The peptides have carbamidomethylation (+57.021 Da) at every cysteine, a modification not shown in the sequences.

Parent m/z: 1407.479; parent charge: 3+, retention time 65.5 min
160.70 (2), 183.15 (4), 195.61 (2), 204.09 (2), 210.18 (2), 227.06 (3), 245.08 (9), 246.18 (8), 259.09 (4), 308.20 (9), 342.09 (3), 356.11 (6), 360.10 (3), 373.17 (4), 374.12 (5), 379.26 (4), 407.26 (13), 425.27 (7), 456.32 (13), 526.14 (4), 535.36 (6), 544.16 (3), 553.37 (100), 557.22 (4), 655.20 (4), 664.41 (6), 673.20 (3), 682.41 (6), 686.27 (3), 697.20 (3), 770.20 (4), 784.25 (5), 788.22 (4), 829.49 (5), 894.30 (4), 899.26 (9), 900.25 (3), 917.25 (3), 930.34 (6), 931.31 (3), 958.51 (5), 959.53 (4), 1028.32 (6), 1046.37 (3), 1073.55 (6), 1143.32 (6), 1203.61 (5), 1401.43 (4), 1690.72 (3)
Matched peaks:
m/z 553.37: y5+
m/z 407.26: internal-PPIV
m/z 456.32: y4+
m/z 245.08: internal-ED
m/z 308.20: internal-PPI
m/z 899.26: b7+
m/z 246.18: y2+
m/z 930.34: b8-H3PO4+
m/z 1073.55: y9+
m/z 356.11: internal-EDE-H2O
m/z 682.41: y6+
m/z 1143.32: b9+
m/z 1028.32: b8+
m/z 664.41: y6-H2O+
m/z 958.51: y8+
m/z 829.49: y7+
m/z 784.25: b6+
m/z 374.12: internal-EDE
m/z 655.20: b5+
m/z 373.17: b3+
m/z 259.09: internal-EE
m/z 1401.43: b11+
m/z 557.22: b5-H3PO4+
m/z 360.10: internal-DED
m/z 1690.72: y14+
m/z 686.27: b6-H3PO4+
Ranking: {"KEDS(ph)DEDEDEEDEDDS(ph)DEDEDDEEEDEFEPPIVK": "90%"}
Chemical formula: C161H232N36O93P2
Calculated monoisotopic mass: 4219.4007 Da
Explained intensity: 76%
Bonds covered: 15 of 33
From protein: Nucleolin (Ncl, P09405)
Protein positions: 142-175
Order taken from the database: K1-D3, S4-D5, D12-E20, D21-E25, P31-I32, V33-K34

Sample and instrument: Organism(s): Mus musculus. Conditions of this sample: strain: C57; material: sensorimotor cortex homogenate; treatment: alpha-synuclein preformed fibrils; time: 3 months post-injection; extract: phosphopeptide enrichment (PolyMAC). Protease used: trypsin. Acquisition: HCD on Orbitrap Fusion Lumos.